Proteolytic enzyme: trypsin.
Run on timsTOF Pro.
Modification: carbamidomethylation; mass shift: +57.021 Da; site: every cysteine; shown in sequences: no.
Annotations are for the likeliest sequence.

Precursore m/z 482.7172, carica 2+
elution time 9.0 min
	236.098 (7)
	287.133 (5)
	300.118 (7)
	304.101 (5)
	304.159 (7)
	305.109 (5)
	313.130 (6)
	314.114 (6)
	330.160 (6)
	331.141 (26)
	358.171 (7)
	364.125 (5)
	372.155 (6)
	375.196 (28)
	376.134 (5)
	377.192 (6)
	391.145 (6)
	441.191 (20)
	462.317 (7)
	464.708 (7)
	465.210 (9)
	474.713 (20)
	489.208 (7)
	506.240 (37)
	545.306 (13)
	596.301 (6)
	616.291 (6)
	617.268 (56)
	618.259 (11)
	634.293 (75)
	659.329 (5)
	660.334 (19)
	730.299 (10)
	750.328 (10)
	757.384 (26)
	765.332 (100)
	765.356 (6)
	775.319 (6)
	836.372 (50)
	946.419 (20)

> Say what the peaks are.
mz,ion
304.16,y2
375.20,y3
506.24,y4
634.29,y5
765.33,y6
836.37,y7
331.14,b3
287.13,y2-NH3
358.17,y3-NH3
489.21,y4-NH3
617.27,y5-NH3
313.13,b3-H2O
314.11,b3-NH3
441.19,b4-H2O
391.15,int(MQM)

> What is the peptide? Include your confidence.
#1 QAMQMAER (confidence 99%)

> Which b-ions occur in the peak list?
b3.

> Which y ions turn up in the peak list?
y2, y3, y4, y5, y6 and y7.

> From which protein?
protein-glutamine gamma-glutamyltransferase (LOC109048896, A0A8C1Z675, Cyprinus carpio), residues 495 to 502 (shared; other genes: 9).

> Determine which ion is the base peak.
m/z 765.332 = y6; the last 6 residues (MQMAER), charge 1+.